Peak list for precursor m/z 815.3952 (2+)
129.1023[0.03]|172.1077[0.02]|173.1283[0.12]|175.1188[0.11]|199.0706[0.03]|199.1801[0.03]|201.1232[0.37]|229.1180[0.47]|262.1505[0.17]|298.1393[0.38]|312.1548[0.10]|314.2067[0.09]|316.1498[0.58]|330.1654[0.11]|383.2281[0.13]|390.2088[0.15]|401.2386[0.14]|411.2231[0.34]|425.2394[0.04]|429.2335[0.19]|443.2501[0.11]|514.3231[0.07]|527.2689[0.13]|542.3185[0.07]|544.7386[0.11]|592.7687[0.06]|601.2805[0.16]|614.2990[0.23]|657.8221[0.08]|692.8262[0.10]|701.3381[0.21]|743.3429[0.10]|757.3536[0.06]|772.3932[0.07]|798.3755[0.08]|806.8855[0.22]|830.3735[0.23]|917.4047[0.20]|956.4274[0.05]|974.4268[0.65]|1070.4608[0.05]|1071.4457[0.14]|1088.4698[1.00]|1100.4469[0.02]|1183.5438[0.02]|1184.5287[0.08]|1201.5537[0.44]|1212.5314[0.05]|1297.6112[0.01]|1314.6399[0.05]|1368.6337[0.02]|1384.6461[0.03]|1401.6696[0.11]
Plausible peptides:
1. VESLLNGSSESHQSR, probability 99%
Theoretical neutral mass: 1628.7754 Da
Precursor mass error: +0.3 ppm
Share of listed intensity explained: 92%
Cleavages seen: 13 of 14
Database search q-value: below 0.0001
Observed mass: 1628.776 Da
Stretches of unproven order: V1-E2
Marked peaks:
175.1188: y1
262.1505: y2
390.2088: y3
527.2689: y4
614.2990: y5
743.3429: y6
830.3735: y7
917.4047: y8
974.4268: y9
1088.4698: y10
544.7386: y10++
1201.5537: y11
601.2805: y11++
1314.6399: y12
657.8221: y12++
1401.6696: y13
701.3381: y13++
229.1180: b2
316.1498: b3
429.2335: b4
542.3185: b5
1368.6337: b13
1070.4608: y10-H2O
1071.4457: y10-NH3
1183.5438: y11-H2O
1184.5287: y11-NH3
592.7687: y11-NH3++
1297.6112: y12-NH3
1384.6461: y13-NH3
692.8262: y13-NH3++
757.3536: y14-NH3++
298.1393: b3-H2O
411.2231: b4-H2O
201.1232: a2
401.2386: a4
514.3231: a5
806.8855: prec-NH3++
312.1548: int ESL-H2O
314.2067: int SLL
330.1654: int ESL
443.2501: int ESLL

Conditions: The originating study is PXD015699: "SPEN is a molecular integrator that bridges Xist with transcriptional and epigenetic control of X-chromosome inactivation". Organism: Mus musculus. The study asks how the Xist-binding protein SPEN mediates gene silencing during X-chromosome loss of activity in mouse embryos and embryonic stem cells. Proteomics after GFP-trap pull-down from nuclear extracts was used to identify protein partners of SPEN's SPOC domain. Recorded for this sample: material: nuclear extract; extract: GFP-trap immunoprecipitate. Proteins were proteolysed with trypsin. Instrument: Q Exactive HF-X, HCD.